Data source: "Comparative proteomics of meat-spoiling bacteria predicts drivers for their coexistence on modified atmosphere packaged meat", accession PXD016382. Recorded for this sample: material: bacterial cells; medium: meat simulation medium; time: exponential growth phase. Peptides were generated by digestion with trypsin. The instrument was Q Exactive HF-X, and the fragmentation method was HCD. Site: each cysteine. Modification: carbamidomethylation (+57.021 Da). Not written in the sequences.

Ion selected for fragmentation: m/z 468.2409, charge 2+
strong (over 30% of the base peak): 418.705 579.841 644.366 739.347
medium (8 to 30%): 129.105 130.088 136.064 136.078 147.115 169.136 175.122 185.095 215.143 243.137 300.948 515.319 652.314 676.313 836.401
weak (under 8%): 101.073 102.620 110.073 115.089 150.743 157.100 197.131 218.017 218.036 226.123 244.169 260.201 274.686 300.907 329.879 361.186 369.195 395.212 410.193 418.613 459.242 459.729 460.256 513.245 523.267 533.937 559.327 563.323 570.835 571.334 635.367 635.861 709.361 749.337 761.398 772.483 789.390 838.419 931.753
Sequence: VPSEQGYR 0.99
Modified residues: none; Elemental formula: C40H62N12O14; Theoretical neutral mass: 934.4508 Da; Precursor mass error: +17.5 ppm; Intensity explained: 38%; Bonds covered: 6 of 7; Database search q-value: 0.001; Taxon: Brochothrix thermosphacta; Observed mass: 934.467 Da; Residues the ladder does not order: G6-Y7
Peak assignments: 175.122 [y1], 395.212 [y3], 523.267 [y4], 652.314 [y5], 739.347 [y6], 836.401 [y7], 418.705 [y7(2+)], 197.131 [b2], 410.193 [y7-NH3(2+)], 169.136 [a2], 459.729 [p-NH3(2+)], 101.073 [immonium Q], 136.078 [immonium Y]